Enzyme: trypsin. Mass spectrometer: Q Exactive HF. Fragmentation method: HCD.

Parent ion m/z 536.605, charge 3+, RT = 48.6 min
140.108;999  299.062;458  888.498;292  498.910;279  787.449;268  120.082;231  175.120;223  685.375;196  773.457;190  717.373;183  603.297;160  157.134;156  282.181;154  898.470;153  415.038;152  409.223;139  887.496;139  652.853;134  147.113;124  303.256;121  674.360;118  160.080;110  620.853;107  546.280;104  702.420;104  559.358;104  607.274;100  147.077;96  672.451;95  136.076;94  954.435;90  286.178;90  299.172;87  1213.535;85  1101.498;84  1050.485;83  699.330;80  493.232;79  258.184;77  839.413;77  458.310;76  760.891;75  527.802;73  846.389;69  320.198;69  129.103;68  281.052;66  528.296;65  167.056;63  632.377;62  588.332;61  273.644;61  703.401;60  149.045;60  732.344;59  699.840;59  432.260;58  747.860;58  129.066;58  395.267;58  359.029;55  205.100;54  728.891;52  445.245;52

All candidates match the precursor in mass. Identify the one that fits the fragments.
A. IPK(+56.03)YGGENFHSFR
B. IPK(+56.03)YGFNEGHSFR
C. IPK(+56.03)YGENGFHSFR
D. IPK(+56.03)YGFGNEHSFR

Candidate B. Count of matched b and y ions: 10 for A, 13 for B, 10 for C and 11 for D.

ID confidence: 90%
Peak assignments: 120.082 imm. F, 136.076 imm. Y, 175.120 y1, 273.644 y4^2, 299.172 b5-18^2, 395.267 b3, 409.223 y3, 445.245 internal-PK(+56.03)Y, 498.910 y12^3, 546.280 y4, 603.297 y5, 607.274 y10^2, 699.330 y11^2, 732.344 y6, 747.860 y12^2, 846.389 y7, 1050.485 y9, 1213.535 y10